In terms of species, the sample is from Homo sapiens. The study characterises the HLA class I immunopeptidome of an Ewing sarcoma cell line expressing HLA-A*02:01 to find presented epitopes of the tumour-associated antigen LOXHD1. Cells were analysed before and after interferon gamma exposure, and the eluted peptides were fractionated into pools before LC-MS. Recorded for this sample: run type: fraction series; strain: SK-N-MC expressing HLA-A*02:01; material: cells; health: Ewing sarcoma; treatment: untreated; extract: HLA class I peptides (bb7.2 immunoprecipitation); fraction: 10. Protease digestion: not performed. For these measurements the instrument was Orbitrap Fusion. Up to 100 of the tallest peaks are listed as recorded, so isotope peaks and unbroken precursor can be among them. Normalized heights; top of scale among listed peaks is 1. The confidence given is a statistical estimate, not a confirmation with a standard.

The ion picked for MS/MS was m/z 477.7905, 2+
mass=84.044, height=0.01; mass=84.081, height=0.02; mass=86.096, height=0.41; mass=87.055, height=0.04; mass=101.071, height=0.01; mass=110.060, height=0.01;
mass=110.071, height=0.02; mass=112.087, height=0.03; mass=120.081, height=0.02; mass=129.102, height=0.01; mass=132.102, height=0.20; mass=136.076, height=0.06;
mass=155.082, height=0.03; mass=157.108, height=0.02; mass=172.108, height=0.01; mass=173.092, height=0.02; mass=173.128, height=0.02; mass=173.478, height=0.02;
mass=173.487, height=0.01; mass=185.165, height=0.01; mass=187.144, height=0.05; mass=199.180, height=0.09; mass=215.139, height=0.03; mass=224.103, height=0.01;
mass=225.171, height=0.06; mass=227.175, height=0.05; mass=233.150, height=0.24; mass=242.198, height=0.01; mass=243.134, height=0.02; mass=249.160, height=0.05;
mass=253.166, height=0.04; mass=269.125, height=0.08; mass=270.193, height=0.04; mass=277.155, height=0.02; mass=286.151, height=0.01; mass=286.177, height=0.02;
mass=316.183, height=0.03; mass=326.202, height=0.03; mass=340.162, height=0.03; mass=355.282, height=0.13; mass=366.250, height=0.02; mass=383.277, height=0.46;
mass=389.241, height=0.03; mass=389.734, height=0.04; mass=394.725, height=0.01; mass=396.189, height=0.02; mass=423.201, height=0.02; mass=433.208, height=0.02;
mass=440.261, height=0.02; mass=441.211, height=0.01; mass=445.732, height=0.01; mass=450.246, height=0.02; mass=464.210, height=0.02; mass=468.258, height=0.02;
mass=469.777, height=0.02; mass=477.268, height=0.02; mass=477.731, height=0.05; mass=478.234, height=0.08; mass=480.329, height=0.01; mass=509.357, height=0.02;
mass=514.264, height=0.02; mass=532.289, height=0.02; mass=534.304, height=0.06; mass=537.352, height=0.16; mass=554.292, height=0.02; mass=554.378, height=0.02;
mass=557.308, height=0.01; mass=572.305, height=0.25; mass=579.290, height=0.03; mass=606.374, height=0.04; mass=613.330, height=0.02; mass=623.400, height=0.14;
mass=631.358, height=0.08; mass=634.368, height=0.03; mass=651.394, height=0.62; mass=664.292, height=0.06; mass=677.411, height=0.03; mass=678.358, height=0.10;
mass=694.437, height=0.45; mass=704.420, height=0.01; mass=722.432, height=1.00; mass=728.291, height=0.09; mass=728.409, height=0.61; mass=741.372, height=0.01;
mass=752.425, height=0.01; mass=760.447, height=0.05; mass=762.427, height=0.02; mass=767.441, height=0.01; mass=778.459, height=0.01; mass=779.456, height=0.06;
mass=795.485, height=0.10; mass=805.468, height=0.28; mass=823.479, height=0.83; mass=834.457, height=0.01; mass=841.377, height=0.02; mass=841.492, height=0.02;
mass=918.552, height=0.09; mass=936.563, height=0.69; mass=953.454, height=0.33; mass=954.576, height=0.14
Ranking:
1) RLLPGNATI: 99%
Modifications: none
Theoretical neutral mass: 953.5658 Da
Share of listed intensity explained: 64%
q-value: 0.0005
Organism: Homo sapiens
Peaks accounted for: 86.10 immonium L/I, 87.06 immonium N, 112.09 immonium R-NH3, 132.10 y1, 155.08 internal-PG, 173.09 internal-AT, 199.18 internal-LL-CO, 215.14 y2-H2O, 227.18 internal-LL, 233.15 y2, 242.20 a2, 253.17 b2-NH3, 269.13 internal-PGN, 270.19 b2, 286.18 y3-H2O, 326.20 b6++, 340.16 internal-PGNA, 355.28 a3, 366.25 b3-NH3, 383.28 b3, 441.21 internal-PGNAT, 480.33 b4, 509.36 a5, 537.35 b5, 554.29 y6-H2O, 572.31 y6, 623.40 a6, 634.37 b6-NH3, 651.39 b6, 694.44 a7, 704.42 b7-H2O, 722.43 b7, 795.49 a8, 805.47 b8-H2O, 823.48 b8, 954.58 precursor